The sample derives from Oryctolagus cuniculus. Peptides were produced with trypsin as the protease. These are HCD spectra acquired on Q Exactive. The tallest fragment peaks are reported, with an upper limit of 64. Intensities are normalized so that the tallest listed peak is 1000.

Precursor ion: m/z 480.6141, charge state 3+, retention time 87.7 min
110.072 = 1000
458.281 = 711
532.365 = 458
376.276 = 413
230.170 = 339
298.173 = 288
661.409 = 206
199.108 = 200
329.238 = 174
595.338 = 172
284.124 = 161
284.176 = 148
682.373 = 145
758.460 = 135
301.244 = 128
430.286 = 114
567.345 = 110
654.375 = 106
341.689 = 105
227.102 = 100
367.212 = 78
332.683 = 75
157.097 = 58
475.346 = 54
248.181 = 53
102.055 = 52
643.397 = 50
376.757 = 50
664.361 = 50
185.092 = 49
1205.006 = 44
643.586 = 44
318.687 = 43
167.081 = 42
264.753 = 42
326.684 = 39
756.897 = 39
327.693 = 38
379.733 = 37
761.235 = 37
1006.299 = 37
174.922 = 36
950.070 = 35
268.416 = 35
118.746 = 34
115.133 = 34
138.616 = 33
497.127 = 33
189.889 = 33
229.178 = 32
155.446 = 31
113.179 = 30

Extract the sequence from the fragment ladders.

Neutral precursor mass: 1438.820 Da, from m/z 480.6141 at charge 3+.

y fragments, read from the C-terminus, starting with one water and one proton (19.018):
y1 376.276: +357.258 = K(+229.16)
y2 475.346: +99.070 = V
y3 532.365: +57.019 = G
y4 661.409: +129.044 = E
y5 758.460: +97.051 = P
Step from the final y ion to the whole peptide (MH+): 681.37 = residues not identified by this step

The b ions, taken from the N-terminus, build up from a proton (1.007):
b1 329.238: +328.231 = V with the terminal +229.16
b2 458.281: +129.043 = E
b3 595.338: +137.057 = H
b4 682.373: +87.035 = S

(+229.16)-VEHSPEGVK(+229.16), calculated mass 1438.819 Da, is the peptide that was matched.

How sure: 99%
Peaks accounted for:
ion	m/z
imm. E	102.055
imm. H	110.072
int. GV	157.097
int. SP-H2O	167.081
int. SP	185.092
int. PE-CO	199.108
int. PE	227.102
tag ion	230.170
int. PEG	284.124
b3(2+)	298.173
a1	301.244
b1	329.238
b4-H2O(2+)	332.683
b4(2+)	341.689
y1	376.276
y5(2+)	379.733
a2	430.286
b2	458.281
y2	475.346
y3	532.365
a3	567.345
b3	595.338
y4-H2O	643.397
a4	654.375
y4	661.409
b4-H2O	664.361
b4	682.373
y5	758.460